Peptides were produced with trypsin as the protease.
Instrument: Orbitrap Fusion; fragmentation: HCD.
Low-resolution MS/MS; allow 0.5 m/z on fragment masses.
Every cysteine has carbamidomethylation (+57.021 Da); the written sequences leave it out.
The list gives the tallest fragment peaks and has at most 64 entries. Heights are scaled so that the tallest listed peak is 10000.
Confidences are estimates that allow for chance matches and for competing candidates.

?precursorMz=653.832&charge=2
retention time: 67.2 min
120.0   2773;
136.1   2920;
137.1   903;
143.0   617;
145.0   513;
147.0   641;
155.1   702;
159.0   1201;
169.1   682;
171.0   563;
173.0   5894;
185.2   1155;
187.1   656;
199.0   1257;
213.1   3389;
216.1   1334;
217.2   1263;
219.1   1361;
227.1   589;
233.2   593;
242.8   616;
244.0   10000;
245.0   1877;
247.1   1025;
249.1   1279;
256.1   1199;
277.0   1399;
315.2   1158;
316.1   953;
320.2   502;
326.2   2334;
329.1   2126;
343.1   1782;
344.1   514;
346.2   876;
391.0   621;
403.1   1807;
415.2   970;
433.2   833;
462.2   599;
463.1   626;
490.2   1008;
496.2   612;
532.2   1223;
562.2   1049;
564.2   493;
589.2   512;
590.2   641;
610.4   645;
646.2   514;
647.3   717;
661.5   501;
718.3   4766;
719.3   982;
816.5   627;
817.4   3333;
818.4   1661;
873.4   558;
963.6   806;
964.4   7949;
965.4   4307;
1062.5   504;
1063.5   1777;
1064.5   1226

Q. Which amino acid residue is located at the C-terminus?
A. Residue: lysine (K).

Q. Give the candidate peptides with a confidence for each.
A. DGAVFVWEFTK(+8.01)
Est. probability: 99%
Other possibilities: n/a

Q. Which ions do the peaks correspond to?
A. 120.0 imm. F | 145.0 a(2) | 159.0 imm. W | 173.0 b(2) | 216.1 a(3) | 244.0 b(3) | 256.1 y(2) | 315.2 a(4) | 343.1 b(4) | 403.1 y(3) | 462.2 a(5) | 490.2 b(5) | 532.2 y(4) | 589.2 b(6) | 718.3 y(5) | 719.3 y(5) 13C | 817.4 y(6) | 818.4 y(6) 13C | 964.4 y(7) | 965.4 y(7) 13C | 1063.5 y(8) | 1064.5 y(8) 13C

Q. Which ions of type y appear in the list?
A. y2, y3, y4, y5, y6, y7 and y8.

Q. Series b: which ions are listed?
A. b2, b3, b4, b5 and b6.